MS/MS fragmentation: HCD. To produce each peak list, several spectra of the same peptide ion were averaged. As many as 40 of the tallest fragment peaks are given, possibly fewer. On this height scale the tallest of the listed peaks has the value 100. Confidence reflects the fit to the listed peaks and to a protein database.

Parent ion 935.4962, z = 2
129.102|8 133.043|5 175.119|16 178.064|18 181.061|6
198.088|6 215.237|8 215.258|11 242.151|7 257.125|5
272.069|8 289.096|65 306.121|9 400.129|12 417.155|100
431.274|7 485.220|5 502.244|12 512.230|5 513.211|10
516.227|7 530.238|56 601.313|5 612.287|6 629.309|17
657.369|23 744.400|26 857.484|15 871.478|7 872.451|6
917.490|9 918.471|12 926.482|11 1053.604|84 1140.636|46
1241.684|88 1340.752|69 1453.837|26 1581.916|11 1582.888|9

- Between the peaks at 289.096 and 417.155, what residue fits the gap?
  Here the gap is 128.059, a match for glutamine (Q) with its residue mass of 128.059.

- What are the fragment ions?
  {"a1": 133.043, "y1": 175.119, "internal-QI": 242.151, "internal-QQ": 257.125, "b2-NH3": 272.069, "b2": 289.096, "b3-NH3": 400.129, "b3": 417.155, "y3": 431.274, "a4": 502.244, "b4-H2O": 512.230, "b4-NH3": 513.211, "b4": 530.238, "a5": 601.313, "b5-NH3": 612.287, "b5": 629.309, "y5": 657.369, "y6": 744.400, "y7": 857.484, "parent-H2O²⁺": 926.482, "y9": 1053.604, "y10": 1140.636, "y11": 1241.684, "y12": 1340.752, "y13": 1453.837}

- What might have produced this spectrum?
  C(cam)QQIVTSPVLSPEQKR
How sure: 0.99
Runners-up: none

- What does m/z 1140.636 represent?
  What appears at m/z 1140.636 is y10, namely the last 10 residues (SPVLSPEQKR), charge 1+.

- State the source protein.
  Uncharacterized protein YjjI (yjjI, P37342), residues 13 to 28.